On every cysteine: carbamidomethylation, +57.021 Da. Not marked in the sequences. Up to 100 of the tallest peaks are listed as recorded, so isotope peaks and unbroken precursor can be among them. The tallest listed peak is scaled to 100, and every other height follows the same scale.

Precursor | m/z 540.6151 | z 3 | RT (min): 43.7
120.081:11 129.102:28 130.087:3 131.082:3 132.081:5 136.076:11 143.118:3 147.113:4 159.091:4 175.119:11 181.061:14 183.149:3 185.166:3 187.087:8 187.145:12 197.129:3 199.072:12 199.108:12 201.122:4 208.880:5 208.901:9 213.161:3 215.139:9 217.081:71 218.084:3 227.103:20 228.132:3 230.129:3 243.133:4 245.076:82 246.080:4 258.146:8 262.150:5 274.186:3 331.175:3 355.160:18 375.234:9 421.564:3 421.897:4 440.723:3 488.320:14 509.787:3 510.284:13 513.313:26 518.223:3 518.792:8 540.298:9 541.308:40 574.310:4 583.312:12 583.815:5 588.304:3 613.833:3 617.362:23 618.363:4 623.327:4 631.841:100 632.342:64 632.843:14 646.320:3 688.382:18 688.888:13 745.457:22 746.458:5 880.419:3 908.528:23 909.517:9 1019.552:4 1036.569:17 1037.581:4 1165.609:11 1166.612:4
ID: DELPEQYKELLSR, 99%
PTMs: none
Mass error: +2.0 ppm
Matched intensity: 74%
Backbone bonds with an ion: 11 of 12
From protein: DsbA oxidoreductase (RAM_34970, A0A9R0P391)
Organism: Amycolatopsis mediterranei
Neutral mass: 1618.823 Da
Order not shown by the fragments: D1-E2
Labelled peaks: y1 175.12 | y2 262.15 | y3 375.23 | y4 488.32 | y5 617.36 | y6 745.46 | y7 908.53 | y8 1036.57 | y8 2+ 518.79 | y9 1165.61 | y9 2+ 583.31 | y10 2+ 631.84 | y10 3+ 421.56 | y11 2+ 688.38 | b2 245.08 | y8-NH3 1019.55 | y8-H2O 2+ 509.79 | y8-NH3 2+ 510.28 | y9-H2O 2+ 574.31 | y10-NH3 2+ 623.33 | a2 217.08 | int PE-CO 199.11 | int LS 201.12 | int EL-CO 215.14 | int PE 227.10 | int EL 243.13 | int KE 258.15 | int PEQ 355.16 | int PEQY 518.22 | int PEQYK 646.32 | imm Y 136.08 | a2 13C 218.08 | b2 13C 246.08 | y10 3+ 13C 421.90 | y9 2+ 13C 583.82 | y5 13C 618.36 | y10 2+ 13C 632.34 | y10 2+ 13C2 632.84 | y11 2+ 13C 688.89 | y6 13C 746.46 | y8 13C 1037.58 | y9 13C 1166.61

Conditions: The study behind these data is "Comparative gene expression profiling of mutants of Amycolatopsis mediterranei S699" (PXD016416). Sampled organism(s): Amycolatopsis mediterranei S699. Sample details: material: cells. The proteins were cleaved with trypsin. Data acquired on Q Exactive.